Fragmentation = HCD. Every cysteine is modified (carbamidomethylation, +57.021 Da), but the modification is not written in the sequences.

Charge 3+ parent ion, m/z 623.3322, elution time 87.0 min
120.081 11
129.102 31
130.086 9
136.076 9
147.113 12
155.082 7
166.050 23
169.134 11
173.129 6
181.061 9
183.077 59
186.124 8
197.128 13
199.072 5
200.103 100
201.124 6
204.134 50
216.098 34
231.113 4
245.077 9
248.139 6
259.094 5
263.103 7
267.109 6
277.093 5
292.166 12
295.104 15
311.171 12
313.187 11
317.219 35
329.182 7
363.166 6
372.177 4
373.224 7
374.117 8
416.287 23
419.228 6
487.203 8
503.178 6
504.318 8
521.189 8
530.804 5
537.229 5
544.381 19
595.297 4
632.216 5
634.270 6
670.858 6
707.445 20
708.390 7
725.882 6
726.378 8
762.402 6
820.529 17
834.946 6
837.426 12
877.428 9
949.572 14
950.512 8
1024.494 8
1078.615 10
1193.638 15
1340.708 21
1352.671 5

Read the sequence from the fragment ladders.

The precursor ion at m/z 623.3322 carries charge 3+, so its neutral mass is 1866.975 Da.

y ladder, starting at 19.018 for water plus a proton, read from the C-terminus:
y1 147.113: +128.095 = K
y2 204.134: +57.021 = G
y3 317.219: +113.085 = L/I
y4 416.287: +99.068 = V
y5 544.381: +128.094 = K
y6 707.445: +163.064 = Y
y7 820.529: +113.084 = L/I
y8 949.572: +129.043 = E
y9 1078.615: +129.043 = E
y10 1193.638: +115.023 = D
y11 1340.708: +147.070 = F
The gap from the last y ion to the whole peptide (MH+) is 527.27, which corresponds to a gap (residues unknown)

b ions read from the N-terminal end; the starting point is a proton (1.007):
b2 200.103: +199.096 = perhaps A + Q (order unknown)
b3 313.187: +113.084 = L/I

b 313.187 plus y 1340.708 differs from the neutral mass plus two protons by 215.09 = perhaps N + T, or Q + S (order unknown)

That gives [199.096 Da]L[215.09 Da]FDEELYKVLGK; these steps do not settle the rest. Read L as L or I.

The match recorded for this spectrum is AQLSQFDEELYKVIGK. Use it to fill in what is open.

199.096 = AQ (calculated 199.096)
215.09 = SQ (calculated 215.091)
Whole peptide: calculated 1866.973 Da, measured 1866.975.

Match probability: 99%
Marked peaks: 147.113 -> y1 | 204.134 -> y2 | 317.219 -> y3 | 416.287 -> y4 | 544.381 -> y5 | 707.445 -> y6 | 820.529 -> y7 | 949.572 -> y8 | 1078.615 -> y9 | 1193.638 -> y10 | 1340.708 -> y11 | 670.858 -> y11^2+ | 834.946 -> y14^2+ | 200.103 -> b2 | 313.187 -> b3 | 129.102 -> y1-18 | 130.086 -> y1-17 | 186.124 -> y2-18 | 530.804 -> y9-18^2+ | 725.882 -> y12-18^2+ | 726.378 -> y12-17^2+ | 183.077 -> b2-17 | 173.129 -> internal LS-28 | 201.124 -> internal LS | 216.098 -> internal SQ | 245.077 -> internal DE | 259.094 -> internal EE | 263.103 -> internal FD | 292.166 -> internal YK | 311.171 -> internal QLS-18 | 329.182 -> internal QLS | 363.166 -> internal SQF | 372.177 -> internal EEL | 374.117 -> internal DEE | 487.203 -> internal DEEL | 504.318 -> internal LYKV | 521.189 -> internal FDEE | 120.081 -> imm F | 136.076 -> imm Y